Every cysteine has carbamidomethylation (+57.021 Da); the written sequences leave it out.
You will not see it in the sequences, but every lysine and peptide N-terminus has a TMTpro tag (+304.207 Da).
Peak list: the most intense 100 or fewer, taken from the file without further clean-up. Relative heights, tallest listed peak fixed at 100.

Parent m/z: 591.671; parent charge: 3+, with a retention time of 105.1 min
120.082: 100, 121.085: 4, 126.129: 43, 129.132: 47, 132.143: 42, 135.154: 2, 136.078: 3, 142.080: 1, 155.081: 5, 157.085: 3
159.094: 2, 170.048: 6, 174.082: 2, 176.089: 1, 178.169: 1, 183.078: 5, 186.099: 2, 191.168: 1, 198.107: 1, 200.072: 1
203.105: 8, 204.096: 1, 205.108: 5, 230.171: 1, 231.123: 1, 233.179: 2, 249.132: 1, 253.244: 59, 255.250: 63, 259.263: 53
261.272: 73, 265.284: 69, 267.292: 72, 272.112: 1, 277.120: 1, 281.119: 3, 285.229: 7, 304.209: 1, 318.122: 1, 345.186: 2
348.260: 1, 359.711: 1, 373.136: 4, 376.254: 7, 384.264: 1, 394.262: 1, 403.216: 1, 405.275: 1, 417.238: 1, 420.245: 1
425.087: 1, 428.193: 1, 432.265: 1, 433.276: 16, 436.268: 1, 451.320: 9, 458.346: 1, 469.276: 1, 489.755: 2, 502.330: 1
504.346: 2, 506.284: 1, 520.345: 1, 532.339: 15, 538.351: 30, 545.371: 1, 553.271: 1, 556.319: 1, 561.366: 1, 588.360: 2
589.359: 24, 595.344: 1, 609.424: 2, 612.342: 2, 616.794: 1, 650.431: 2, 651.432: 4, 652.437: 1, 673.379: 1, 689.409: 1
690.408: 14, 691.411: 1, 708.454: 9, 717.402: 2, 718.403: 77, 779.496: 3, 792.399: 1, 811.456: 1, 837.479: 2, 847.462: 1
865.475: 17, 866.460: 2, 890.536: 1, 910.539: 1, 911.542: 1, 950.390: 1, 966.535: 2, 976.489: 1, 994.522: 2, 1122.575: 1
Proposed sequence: AGVGEFEAGISK (99%)
Molecular formula: C67[13C]14H131N15[15N]4O24; Calculated monoisotopic mass: 1771.9965 Da; Matched intensity: 49%; Bond coverage: 11 of 11; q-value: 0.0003; Residues whose order the peaks leave open: none
Peak identities: [(120.082, "imm(F)"), (121.085, "imm(F) isotope"), (126.129, "tag reporter"), (129.132, "tag reporter"), (132.143, "tag reporter"), (135.154, "tag reporter"), (348.260, "a1"), (376.254, "b1"), (405.275, "a2"), (433.276, "b2"), (451.320, "y1"), (504.346, "a3"), (520.345, "y2-H2O"), (532.339, "b3"), (538.351, "y2"), (561.366, "a4"), (589.359, "b4"), (612.342, "y9-H2O++"), (651.432, "y3"), (652.437, "y3 isotope"), (690.408, "a5"), (691.411, "a5 isotope"), (708.454, "y4"), (718.403, "b5"), (779.496, "y5"), (837.479, "a6"), (847.462, "b6-H2O"), (865.475, "b6"), (890.536, "y6-H2O"), (976.489, "b7-H2O"), (994.522, "b7"), (1122.575, "b9")]

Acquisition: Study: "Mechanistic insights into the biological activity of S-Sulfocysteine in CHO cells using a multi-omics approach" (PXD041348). The sample comes from Cricetulus griseus. Sample details: run type: fraction series; strain: CHO-K1 GS; material: cells; extract: tryptic peptides, high pH reversed-phase fraction; fraction: fraction 2. Digestion of the proteins employed trypsin. Instrument | timsTOF Pro.